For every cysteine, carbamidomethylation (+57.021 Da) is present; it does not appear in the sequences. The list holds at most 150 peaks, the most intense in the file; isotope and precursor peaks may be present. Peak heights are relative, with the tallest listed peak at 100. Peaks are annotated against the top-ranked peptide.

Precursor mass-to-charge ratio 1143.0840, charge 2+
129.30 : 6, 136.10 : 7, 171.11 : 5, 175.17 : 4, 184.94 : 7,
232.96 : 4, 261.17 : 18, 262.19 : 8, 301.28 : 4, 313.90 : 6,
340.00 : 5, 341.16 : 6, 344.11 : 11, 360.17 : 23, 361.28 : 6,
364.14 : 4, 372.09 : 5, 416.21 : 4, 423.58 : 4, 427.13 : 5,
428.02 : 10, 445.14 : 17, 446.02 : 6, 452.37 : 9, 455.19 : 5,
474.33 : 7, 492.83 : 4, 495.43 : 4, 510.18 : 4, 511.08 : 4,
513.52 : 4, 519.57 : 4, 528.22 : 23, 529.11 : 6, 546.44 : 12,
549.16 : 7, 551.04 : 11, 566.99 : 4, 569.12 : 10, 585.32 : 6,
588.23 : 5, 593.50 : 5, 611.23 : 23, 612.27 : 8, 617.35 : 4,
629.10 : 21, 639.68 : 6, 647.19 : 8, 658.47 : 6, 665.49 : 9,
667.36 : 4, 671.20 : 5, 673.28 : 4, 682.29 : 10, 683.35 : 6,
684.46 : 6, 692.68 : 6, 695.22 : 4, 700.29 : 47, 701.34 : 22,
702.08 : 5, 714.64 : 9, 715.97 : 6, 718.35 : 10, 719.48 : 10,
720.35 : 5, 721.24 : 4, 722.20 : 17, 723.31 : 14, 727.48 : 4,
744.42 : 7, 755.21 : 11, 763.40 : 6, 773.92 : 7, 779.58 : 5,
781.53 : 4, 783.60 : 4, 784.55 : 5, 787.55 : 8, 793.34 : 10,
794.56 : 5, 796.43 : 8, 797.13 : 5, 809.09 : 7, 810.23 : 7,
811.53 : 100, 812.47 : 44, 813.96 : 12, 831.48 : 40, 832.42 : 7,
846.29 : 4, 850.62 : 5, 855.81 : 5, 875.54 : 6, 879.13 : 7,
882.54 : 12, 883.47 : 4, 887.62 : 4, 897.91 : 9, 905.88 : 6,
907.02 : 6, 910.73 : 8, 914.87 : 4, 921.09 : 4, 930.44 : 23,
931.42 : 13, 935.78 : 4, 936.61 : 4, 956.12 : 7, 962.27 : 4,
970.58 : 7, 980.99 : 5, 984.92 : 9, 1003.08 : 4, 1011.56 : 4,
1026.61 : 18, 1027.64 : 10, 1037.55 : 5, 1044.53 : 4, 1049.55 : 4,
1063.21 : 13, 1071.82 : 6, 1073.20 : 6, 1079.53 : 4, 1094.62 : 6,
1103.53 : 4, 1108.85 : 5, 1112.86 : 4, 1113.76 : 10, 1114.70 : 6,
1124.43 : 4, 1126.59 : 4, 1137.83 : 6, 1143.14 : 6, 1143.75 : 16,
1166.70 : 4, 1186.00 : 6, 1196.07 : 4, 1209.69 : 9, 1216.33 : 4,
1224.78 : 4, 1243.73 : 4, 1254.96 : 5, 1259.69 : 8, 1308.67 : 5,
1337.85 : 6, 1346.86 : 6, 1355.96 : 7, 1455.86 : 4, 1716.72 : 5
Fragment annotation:
261.17	y2+ +NK
360.17	y3+ +V
546.44	y5+ +SV
617.35	y6+ +A
714.64	y7+ +P
811.53	y8+ +P
882.54	y9+ +A
1026.61	y11+ +GS
1113.76	y12+ +S
344.11	b3+ +(+43.01)-DNA
445.14	b4+ +T
647.19	b6+ +TT
718.35	b7+ +A
831.48	b8+ +L
930.44	b9+ +V
1259.69	b12+ +LES
427.13	b4-H2O+
528.22	b5-H2O+
700.29	b7-H2O+
361.28	y3+ M+1
446.02	b4+ M+1
529.11	b5-H2O+ M+1
812.47	y8+ M+1
832.42	b8+ M+1
883.47	y9+ M+1
931.42	b9+ M+1
1027.64	y11+ M+1
1114.70	y12+ M+1
Ranking:
1. (+43.01)-DNATTTALVLESGSAPPASVVNK (prob. 0.85)
2. anything else (prob. 0.15)
Modifications: carbamylation on the N-terminus
Formula: C96H161N27O37
Error: -0.5 ppm
Explained intensity: 39%
Backbone bonds with an ion: 15 of 22
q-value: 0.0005
Measured neutral mass: 2284.153 Da
Order not fixed by the main ion series: D1-A3, L10-E11, G13-S14, S19-V20, N22-K23

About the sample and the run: The sample was prepared from Methylorubrum extorquens PA1. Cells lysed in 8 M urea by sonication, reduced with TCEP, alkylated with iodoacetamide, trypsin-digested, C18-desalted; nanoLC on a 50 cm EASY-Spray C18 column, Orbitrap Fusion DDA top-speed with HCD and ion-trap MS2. Sample details: strain: PA1; material: bacterial cells. enzyme=trypsin. These are HCD spectra acquired on Orbitrap Fusion. Fragments were measured at unit resolution, so match them within 0.5 m/z.